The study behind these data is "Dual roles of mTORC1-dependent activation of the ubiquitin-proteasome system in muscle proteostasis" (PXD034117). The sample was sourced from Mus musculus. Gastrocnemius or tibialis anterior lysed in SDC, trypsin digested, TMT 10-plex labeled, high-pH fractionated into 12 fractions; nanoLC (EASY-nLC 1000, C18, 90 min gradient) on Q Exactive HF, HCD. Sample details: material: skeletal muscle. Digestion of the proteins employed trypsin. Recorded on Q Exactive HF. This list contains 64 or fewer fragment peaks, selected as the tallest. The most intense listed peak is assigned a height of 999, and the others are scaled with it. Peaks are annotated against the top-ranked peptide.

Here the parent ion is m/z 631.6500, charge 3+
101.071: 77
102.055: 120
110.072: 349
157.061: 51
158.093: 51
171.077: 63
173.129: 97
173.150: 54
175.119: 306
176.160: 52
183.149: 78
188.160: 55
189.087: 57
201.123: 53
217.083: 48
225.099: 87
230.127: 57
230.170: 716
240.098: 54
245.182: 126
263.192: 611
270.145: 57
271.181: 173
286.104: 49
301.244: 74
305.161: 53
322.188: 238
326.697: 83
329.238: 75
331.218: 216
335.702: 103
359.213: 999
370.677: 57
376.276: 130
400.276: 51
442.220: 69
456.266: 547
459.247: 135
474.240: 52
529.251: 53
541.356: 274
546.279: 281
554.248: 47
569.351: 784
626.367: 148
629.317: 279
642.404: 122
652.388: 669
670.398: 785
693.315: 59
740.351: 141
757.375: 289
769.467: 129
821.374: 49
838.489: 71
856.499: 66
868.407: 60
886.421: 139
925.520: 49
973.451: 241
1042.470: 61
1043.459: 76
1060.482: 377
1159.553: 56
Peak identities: 101.071: imm(Q); 102.055: imm(E); 110.072: imm(H); 158.093: y1-NH3; 173.129: internal TV-CO; 175.119: y1; 189.087: internal SE-CO; 201.123: internal TV; 217.083: internal SE; 225.099: internal SH; 230.127: y3 2+; 230.170: intact tag; 305.161: y2-NH3; 322.188: y2; 331.218: a1; 359.213: b1; 442.220: y3-NH3; 456.266: b2; 459.247: y3; 529.251: y4-NH3; 541.356: a3; 546.279: y4; 569.351: b3; 629.317: y5-CH4SO; 642.404: a4; 652.388: b4-H2O; 670.398: b4; 693.315: y5; 757.375: y6-CH4SO; 769.467: b5; 821.374: y6; 838.489: b6-H2O; 856.499: b6; 886.421: y7-CH4SO; 925.520: b7-H2O; 973.451: y8-CH4SO; 1060.482: y9-CH4SO; 1159.553: y10-CH4SO
First choice: [TMT6plex]-EPITVSSEQM[Oxidation]SHFR - confident, 99%
Mods: a TMT 6/10/11-plex tag on the N-terminus and oxidation on M10 | Chemical formula: C78[13C]4H130N21[15N]O27S | Mass error: -1.0 ppm | Share of listed intensity explained: 78% | Cleavages seen: 12 of 13 | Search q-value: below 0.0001 | Order not fixed by the main ion series: S7-E8